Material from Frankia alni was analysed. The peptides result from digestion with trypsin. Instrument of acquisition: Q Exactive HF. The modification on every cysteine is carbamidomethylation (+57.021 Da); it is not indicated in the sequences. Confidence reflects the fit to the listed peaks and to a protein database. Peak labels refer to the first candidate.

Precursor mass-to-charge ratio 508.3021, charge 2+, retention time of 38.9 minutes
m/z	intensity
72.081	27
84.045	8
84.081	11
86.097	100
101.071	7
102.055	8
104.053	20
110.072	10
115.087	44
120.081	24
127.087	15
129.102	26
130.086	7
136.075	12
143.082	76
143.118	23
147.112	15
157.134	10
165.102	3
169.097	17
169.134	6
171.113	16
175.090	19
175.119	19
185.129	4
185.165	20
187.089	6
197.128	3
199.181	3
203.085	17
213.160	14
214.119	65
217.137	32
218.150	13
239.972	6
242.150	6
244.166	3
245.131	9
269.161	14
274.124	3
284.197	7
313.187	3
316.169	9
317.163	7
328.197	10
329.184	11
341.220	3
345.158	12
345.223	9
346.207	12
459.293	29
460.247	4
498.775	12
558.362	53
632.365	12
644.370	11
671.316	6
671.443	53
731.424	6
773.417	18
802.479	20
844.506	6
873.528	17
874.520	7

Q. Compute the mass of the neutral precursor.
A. Evaluating 2 × (m/z − 1.00728) gives 1014.590 Da.

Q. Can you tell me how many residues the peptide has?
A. Its length is 10 residues.

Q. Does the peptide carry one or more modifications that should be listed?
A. No modification to report.

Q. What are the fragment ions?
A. 147.11 -> y1, 218.15 -> y2, 346.21 -> y3, 459.29 -> y4, 558.36 -> y5, 671.44 -> y6, 802.48 -> y7, 873.53 -> y8, 143.08 -> b2, 214.12 -> b3, 345.16 -> b4, 129.10 -> y1-H2O, 130.09 -> y1-NH3, 328.20 -> y3-H2O, 329.18 -> y3-NH3, 115.09 -> a2, 317.16 -> a4, 175.09 -> internal-AM-CO, 185.17 -> internal-IV-CO, 203.09 -> internal-AM, 213.16 -> internal-IV, 217.14 -> internal-MI-CO, 242.15 -> internal-LQ, 245.13 -> internal-MI, 274.12 -> internal-AAM, 313.19 -> internal-LQA, 316.17 -> internal-AMI, 341.22 -> internal-VLQ, 72.08 -> imm. V, 84.05 -> imm. Q-NH3, 84.08 -> imm. K-NH3, 86.10 -> imm. L/I, 101.07 -> imm. Q, 104.05 -> imm. M

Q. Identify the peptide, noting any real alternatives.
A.
1) AAAMIVLQAK (99%)